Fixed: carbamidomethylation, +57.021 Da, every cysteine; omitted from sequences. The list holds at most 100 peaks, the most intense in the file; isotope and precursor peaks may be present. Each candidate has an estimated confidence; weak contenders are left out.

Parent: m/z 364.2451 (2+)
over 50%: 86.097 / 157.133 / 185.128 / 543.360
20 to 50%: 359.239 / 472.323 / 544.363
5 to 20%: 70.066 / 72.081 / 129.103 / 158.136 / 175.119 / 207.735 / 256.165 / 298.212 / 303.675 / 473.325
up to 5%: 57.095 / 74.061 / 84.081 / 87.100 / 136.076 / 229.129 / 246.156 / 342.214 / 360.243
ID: ALALLAR (prob. 85%) or something else (prob. 15%)
Formula: C33H62N10O8 | Theoretical neutral mass: 726.4752 Da | Intensity explained: 90% | Precursor neutral mass: 726.476 Da | Residues whose order the peaks leave open: A1-L2
Labelled peaks: Imm-L/I 86.097; Imm-L/I isotope 87.100; a2 157.133; a2 isotope 158.136; y1 175.119; b2 185.128; y2-NH3 229.129; y2 246.156; b3 256.165; LAL internal 298.212; y3-NH3 342.214; y3 359.239; y3 isotope 360.243; y4 472.323; y4 isotope 473.325; y5 543.360; y5 isotope 544.363

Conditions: Origin (species): Burkholderia sp. H5.7(2011). Recorded for this sample: strain: SRS-46; genome: SAMN08567954; material: cells; treatment: uranyl nitrate; dose: 1000 µM uranium; time: 1 day; medium: 4 M medium with 0.04% yeast extract. Peptides were produced with trypsin as the protease. The instrument in this experiment was Q Exactive.